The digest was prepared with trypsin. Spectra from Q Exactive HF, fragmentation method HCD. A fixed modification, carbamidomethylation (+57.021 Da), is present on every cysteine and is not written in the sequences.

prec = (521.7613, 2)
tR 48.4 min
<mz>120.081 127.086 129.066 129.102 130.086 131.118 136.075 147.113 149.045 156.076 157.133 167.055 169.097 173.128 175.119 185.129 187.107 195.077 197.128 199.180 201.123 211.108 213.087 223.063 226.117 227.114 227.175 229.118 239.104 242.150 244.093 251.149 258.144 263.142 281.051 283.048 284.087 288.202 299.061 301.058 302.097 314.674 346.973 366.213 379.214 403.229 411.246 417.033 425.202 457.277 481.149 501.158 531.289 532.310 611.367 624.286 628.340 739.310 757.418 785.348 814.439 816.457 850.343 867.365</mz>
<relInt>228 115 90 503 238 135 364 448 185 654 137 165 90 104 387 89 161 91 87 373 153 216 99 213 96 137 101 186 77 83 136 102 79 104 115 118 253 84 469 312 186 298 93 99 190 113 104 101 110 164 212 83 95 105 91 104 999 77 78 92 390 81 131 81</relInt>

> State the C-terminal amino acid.
Residue: arginine (R).

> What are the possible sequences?
  EGDLPQVER, 99%

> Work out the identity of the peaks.
175.119 → y1
284.087 → b3-H2O
302.097 → b3
314.674 → y5 2+
403.229 → y3
531.289 → y4
628.340 → y5

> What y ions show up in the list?
y1, y3, y4 and y5.

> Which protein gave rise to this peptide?
Conserved oligomeric Golgi complex subunit 4 (COG4, Q9H9E3), residues 209 to 217.

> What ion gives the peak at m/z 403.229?
The annotation at m/z 403.229 is y3, which stands for the last 3 residues (VER), charge 1+.

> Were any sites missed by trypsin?
The peptide contains none.